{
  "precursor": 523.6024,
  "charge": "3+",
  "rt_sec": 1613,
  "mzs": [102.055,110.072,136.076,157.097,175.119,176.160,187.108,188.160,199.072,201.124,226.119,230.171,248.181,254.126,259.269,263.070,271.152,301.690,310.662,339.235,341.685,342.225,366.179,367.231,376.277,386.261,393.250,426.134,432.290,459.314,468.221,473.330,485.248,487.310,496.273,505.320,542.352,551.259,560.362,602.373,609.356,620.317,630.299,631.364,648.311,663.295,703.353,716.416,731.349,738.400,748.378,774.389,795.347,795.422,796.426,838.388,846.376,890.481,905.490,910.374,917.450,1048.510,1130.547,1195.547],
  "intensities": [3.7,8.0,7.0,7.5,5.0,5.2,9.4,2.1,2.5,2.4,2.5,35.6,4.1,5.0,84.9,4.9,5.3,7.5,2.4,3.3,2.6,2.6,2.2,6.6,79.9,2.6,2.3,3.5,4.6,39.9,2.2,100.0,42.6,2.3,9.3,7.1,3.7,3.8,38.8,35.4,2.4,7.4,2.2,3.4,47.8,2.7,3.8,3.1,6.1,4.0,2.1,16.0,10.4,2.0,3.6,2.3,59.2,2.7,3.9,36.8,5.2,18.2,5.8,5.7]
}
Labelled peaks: 376.277: y1+ +K(tmt); 473.330: y2+ +P; 560.362: y3+ +S; 271.152: b2+ +NR; 485.248: b4+ +VD; 648.311: b5+ +Y; 795.347: b6+ +M(ox); 910.374: b7+ +D; 542.352: y3-H2O+; 254.126: b2-NH3+; 468.221: b4-NH3+; 630.299: b5-H2O+; 731.349: b6-CH4SO+; 846.376: b7-CH4SO+; 342.225: a3+; 620.317: a5+; 187.108: internal-VS; 263.070: internal-M(ox)D; 426.134: internal-DYM(ox); 136.076: Imm-Y; 230.171: cleaved tag
Leading candidate: NRVDYM(ox)DVSPK(tmt)
Match confidence: confident
PTMs: oxidation on M6 and a TMT 6/10/11-plex tag on K11
Elemental formula: C64[13C]4H110N17[15N]O22S
Calculated monoisotopic mass: 1567.7867 Da
Bond coverage: 8 of 10
Source protein: DNA-directed RNA polymerase subunit beta (rpoB, P37870)
Location: 606-616
Organism: Bacillus subtilis
Order not fixed by the main ion series: N1-R2, V3-D4

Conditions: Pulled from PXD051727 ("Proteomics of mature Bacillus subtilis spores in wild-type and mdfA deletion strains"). The sample was prepared from Bacillus subtilis PY79. The enzyme used for digestion was trypsin. Spectrometer: Orbitrap Fusion.